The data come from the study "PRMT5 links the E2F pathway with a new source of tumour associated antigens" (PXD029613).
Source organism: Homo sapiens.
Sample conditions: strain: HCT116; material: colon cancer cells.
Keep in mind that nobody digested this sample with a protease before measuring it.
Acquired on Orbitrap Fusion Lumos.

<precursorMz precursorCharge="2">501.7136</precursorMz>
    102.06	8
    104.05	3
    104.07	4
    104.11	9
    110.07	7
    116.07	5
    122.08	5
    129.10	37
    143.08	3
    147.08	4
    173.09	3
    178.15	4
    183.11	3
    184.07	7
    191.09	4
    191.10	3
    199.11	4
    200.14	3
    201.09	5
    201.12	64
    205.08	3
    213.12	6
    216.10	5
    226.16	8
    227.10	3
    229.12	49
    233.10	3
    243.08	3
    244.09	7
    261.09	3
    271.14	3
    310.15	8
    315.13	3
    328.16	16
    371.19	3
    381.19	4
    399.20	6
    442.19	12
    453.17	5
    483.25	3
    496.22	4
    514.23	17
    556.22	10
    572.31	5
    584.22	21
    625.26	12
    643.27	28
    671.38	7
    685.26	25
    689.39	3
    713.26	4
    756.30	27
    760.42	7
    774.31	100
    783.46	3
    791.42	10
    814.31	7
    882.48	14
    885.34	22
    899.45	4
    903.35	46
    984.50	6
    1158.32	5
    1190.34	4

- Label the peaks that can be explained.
  191.10 → y2 +TA
328.16 → y3 +H
399.20 → y4 +A
514.23 → y5 +D
643.27 → y6 +E
774.31 → y7 +M
903.35 → y8 +E
229.12 → b2 +VE
173.09 → y2-18
310.15 → y3-18
381.19 → y4-18
496.22 → y5-18
625.26 → y6-18
756.30 → y7-18
885.34 → y8-18
201.12 → a2
233.10 → internal EM-28
243.08 → internal EM-18
261.09 → internal EM
453.17 → internal EDAH
102.06 → imm. E
104.05 → imm. M
110.07 → imm. H

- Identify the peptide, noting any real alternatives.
  1. VEMEDAHTA (confident, 99%)